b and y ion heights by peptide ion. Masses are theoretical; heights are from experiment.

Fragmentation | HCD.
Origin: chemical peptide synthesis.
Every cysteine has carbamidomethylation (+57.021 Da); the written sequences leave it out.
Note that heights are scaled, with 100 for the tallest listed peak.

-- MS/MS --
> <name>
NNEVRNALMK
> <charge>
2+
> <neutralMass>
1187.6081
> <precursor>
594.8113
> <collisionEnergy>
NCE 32
#1 147.113 | 86 "y1"
#2 229.093 | 25 "b2"
#3 278.153 | 72 "y2"
#4 358.136 | 10 "b3"
#5 391.237 | 9 "y3"
#6 399.696 | 43 "b7++"
#7 537.790 | 16 "y9++"
#8 613.305 | 8 "b5"
#9 798.385 | 38 "b7"
#10 831.487 | 14 "y7"
#11 911.469 | 100 "b8"
#12 960.530 | 13 "y8"
#13 1042.510 | 69 "b9"

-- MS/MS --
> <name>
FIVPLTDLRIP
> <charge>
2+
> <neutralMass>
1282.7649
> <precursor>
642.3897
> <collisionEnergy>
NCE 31
#1 261.160 | 52 "b2"
#2 462.779 | 31 "y8++"
#3 498.340 | 14 "y4"
#4 512.313 | 13 "y9++"
#5 714.414 | 20 "y6"
#6 924.551 | 100 "y8"
#7 1023.620 | 15 "y9"

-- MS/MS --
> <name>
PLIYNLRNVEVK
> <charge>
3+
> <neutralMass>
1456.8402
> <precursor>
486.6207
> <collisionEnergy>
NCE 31
#1 147.113 | 38 "y1"
#2 211.144 | 49 "b2"
#3 246.181 | 38 "y2"
#4 324.228 | 8 "b3"
#5 487.292 | 39 "b4"
#6 492.785 | 6 "b8++"
#7 542.319 | 6 "b9++"
#8 567.817 | 40 "y9++"
#9 606.840 | 14 "b10++"
#10 624.359 | 100 "y10++"
#11 680.901 | 64 "y11++"
#12 714.419 | 3 "b6"
#13 1134.627 | 4 "y9"
#14 1212.674 | 3 "b10"

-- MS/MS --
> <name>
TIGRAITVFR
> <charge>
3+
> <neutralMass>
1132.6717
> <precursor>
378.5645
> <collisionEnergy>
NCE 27
#1 175.119 | 5 "y1"
#2 211.132 | 1 "y3++"
#3 215.139 | 2 "b2"
#4 250.153 | 1 "b5++"
#5 261.655 | 1 "y4++"
#6 306.695 | 1 "b6++"
#7 322.187 | 4 "y2"
#8 421.256 | 3 "y3"
#9 428.262 | 1 "b4"
#10 431.767 | 1 "y7++"
#11 460.277 | 100 "y8++"
#12 499.299 | 3 "b5"
#13 516.819 | 25 "y9++"
#14 522.303 | 8 "y4"
#15 612.383 | 1 "b6"
#16 635.388 | 2 "y5"
#17 706.425 | 3 "y6"
#18 713.430 | 1 "b7"

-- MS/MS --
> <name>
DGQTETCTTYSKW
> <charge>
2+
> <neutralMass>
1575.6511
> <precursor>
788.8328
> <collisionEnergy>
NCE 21
#1 173.056 | 14 "b2"
#2 205.097 | 35 "y1"
#3 301.114 | 66 "b3"
#4 333.192 | 54 "y2"
#5 402.162 | 56 "b4"
#6 420.224 | 100 "y3"
#7 523.734 | 2 "y8++"
#8 531.205 | 38 "b5"
#9 583.287 | 58 "y4"
#10 632.252 | 26 "b6"
#11 638.779 | 10 "y10++"
#12 684.335 | 40 "y5"
#13 686.788 | 16 "b12++"
#14 702.809 | 27 "y11++"
#15 731.319 | 8 "y12++"
#16 785.383 | 34 "y6"
#17 792.283 | 13 "b7"
#18 893.331 | 14 "b8"
#19 945.413 | 50 "y7"
#20 994.378 | 16 "b9"
#21 1046.461 | 100 "y8"
#22 1157.442 | 20 "b10"
#23 1175.504 | 51 "y9"
#24 1244.474 | 16 "b11"
#25 1276.551 | 67 "y10"
#26 1372.568 | 8 "b12"

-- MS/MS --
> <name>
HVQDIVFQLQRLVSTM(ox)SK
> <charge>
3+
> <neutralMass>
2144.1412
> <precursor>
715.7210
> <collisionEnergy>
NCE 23
#1 234.145 | 3 "y2"
#2 237.135 | 63 "b2"
#3 365.193 | 3 "b3"
#4 480.220 | 8 "b4"
#5 569.260 | 6 "y5"
#6 593.304 | 6 "b5"
#7 727.395 | 6 "y12++"
#8 776.929 | 8 "y13++"
#9 788.952 | 11 "b13++"
#10 833.471 | 11 "y14++"
#11 890.985 | 13 "y15++"
#12 955.014 | 100 "y16++"
#13 956.509 | 22 "b16++"
#14 1004.548 | 18 "y17++"

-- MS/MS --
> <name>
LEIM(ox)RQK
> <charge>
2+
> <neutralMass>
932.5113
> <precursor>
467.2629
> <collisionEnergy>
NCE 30
#1 147.113 | 98 "y1"
#2 243.134 | 100 "b2"
#3 346.200 | 43 "y5++"
#4 410.721 | 67 "y6++"
#5 578.308 | 42 "y4"
#6 691.392 | 66 "y5"
#7 820.435 | 17 "y6"

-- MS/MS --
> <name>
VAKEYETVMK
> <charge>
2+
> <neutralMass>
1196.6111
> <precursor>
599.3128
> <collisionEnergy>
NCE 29
#1 147.113 | 22 "y1"
#2 171.113 | 14 "b2"
#3 278.153 | 18 "y2"
#4 299.208 | 6 "b3"
#5 377.222 | 3 "y3"
#6 428.250 | 15 "b4"
#7 478.269 | 8 "y4"
#8 514.260 | 100 "y8++"
#9 549.779 | 60 "y9++"
#10 607.312 | 8 "y5"
#11 770.375 | 35 "y6"
#12 821.404 | 6 "b7"
#13 899.418 | 68 "y7"
#14 920.472 | 10 "b8"
#15 1027.513 | 29 "y8"
#16 1051.513 | 7 "b9"
#17 1098.550 | 11 "y9"

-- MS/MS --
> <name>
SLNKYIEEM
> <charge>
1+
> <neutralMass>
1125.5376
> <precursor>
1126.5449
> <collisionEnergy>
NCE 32
#1 150.058 | 2 "y1"
#2 201.123 | 20 "b2"
#3 279.101 | 2 "y2"
#4 315.166 | 19 "b3"
#5 443.261 | 31 "b4"
#6 606.325 | 100 "b5"
#7 719.409 | 38 "b6"
#8 812.386 | 11 "y6"
#9 848.451 | 12 "b7"
#10 926.429 | 5 "y7"
#11 977.494 | 8 "b8"

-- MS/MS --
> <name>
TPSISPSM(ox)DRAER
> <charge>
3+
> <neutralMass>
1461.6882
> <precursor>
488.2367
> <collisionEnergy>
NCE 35
#1 175.119 | 29 "y1"
#2 199.108 | 27 "b2"
#3 266.154 | 6 "y4++"
#4 286.140 | 7 "b3"
#5 375.199 | 2 "y3"
#6 489.227 | 42 "y8++"
#7 531.300 | 7 "y4"
#8 532.743 | 63 "y9++"
#9 580.274 | 6 "b11++"
#10 589.285 | 44 "y10++"
#11 632.801 | 100 "y11++"
#12 681.328 | 14 "y12++"

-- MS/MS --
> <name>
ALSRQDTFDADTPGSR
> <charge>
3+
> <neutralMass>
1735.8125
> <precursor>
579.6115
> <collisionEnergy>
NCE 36
#1 175.119 | 13 "y1"
#2 185.128 | 12 "b2"
#3 208.616 | 24 "y4++"
#4 259.140 | 7 "y5++"
#5 262.151 | 3 "y2"
#6 272.160 | 1 "b3"
#7 319.172 | 15 "y3"
#8 336.177 | 1 "b6++"
#9 386.701 | 3 "b7++"
#10 416.225 | 100 "y4"
#11 428.262 | 8 "b4"
#12 517.273 | 87 "y5"
#13 517.749 | 5 "b9++"
#14 556.320 | 4 "b5"
#15 632.300 | 47 "y6"
#16 661.305 | 1 "b12++"
#17 671.347 | 43 "b6"
#18 703.337 | 40 "y7"
#19 738.342 | 1 "b14++"
#20 772.395 | 46 "b7"
#21 776.853 | 15 "y14++"
#22 818.364 | 44 "y8"
#23 919.463 | 10 "b8"
#24 965.432 | 7 "y9"
#25 1034.490 | 30 "b9"
#26 1066.480 | 1 "y10"
#27 1105.527 | 3 "b10"
#28 1220.554 | 9 "b11"
#29 1321.602 | 1 "b12"

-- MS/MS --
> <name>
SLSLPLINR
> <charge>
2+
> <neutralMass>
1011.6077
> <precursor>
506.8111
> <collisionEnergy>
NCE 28
#1 175.119 | 1 "y1"
#2 201.123 | 22 "b2"
#3 288.155 | 17 "b3"
#4 289.162 | 3 "y2"
#5 306.695 | 16 "y5++"
#6 363.237 | 3 "y6++"
#7 401.239 | 1 "b4"
#8 402.246 | 3 "y3"
#9 463.295 | 1 "y8++"
#10 515.330 | 3 "y4"
#11 611.376 | 1 "b6"
#12 612.383 | 100 "y5"
#13 725.467 | 8 "y6"
#14 812.499 | 54 "y7"

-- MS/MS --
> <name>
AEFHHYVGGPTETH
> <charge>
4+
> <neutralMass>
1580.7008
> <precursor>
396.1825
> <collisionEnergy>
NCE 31
#1 129.066 | 1 "y2++"
#2 156.077 | 100 "y1"
#3 201.087 | 13 "b2"
#4 257.124 | 31 "y2"
#5 292.637 | 3 "y5++"
#6 311.640 | 1 "b5++"
#7 386.167 | 17 "y3"
#8 393.172 | 14 "b6++"
#9 442.706 | 4 "b7++"
#10 471.217 | 10 "b8++"
#11 485.214 | 3 "b4"
#12 487.215 | 16 "y4"
#13 499.728 | 28 "b9++"
#14 622.273 | 18 "b5"
#15 663.299 | 1 "b12++"
#16 698.310 | 2 "y7"
#17 785.337 | 9 "b6"
#18 998.448 | 2 "b9"

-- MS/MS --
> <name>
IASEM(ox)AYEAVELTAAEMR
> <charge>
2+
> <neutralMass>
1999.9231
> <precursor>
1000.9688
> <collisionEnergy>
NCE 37
#1 185.128 | 33 "b2"
#2 272.160 | 26 "b3"
#3 306.159 | 68 "y2"
#4 678.324 | 26 "y6"
#5 791.408 | 37 "y7"
#6 920.451 | 73 "y8"
#7 1019.519 | 66 "y9"
#8 1090.556 | 89 "y10"
#9 1219.599 | 100 "y11"
#10 1382.662 | 77 "y12"
#11 1453.699 | 53 "y13"